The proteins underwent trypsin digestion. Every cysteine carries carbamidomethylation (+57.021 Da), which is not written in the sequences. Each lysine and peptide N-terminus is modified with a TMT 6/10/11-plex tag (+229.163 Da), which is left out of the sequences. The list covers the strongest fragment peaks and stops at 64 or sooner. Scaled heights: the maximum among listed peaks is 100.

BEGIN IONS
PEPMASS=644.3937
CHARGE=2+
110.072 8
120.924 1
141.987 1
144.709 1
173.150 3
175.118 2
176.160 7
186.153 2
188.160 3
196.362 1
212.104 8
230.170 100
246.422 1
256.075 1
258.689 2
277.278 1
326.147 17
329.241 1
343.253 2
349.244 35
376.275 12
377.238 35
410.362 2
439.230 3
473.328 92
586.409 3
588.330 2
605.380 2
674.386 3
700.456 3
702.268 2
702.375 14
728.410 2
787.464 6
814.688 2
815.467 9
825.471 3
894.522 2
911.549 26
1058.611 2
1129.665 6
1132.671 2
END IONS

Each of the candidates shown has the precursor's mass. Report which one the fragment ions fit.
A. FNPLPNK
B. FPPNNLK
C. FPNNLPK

Selected: C, FPNNLPK.

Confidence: fairly confident
Fragment annotation:
tag ion	230.170
y2	473.328
a1	349.244
b1	377.238
y6	911.549
internal-PNN	326.147
b4	702.375
y1	376.275
b5	815.467
internal-PN	212.104
a5	787.464
y4	700.456
internal-PNNL	439.230
a4	674.386
y3	586.409
y6-NH3	894.522
b3	588.330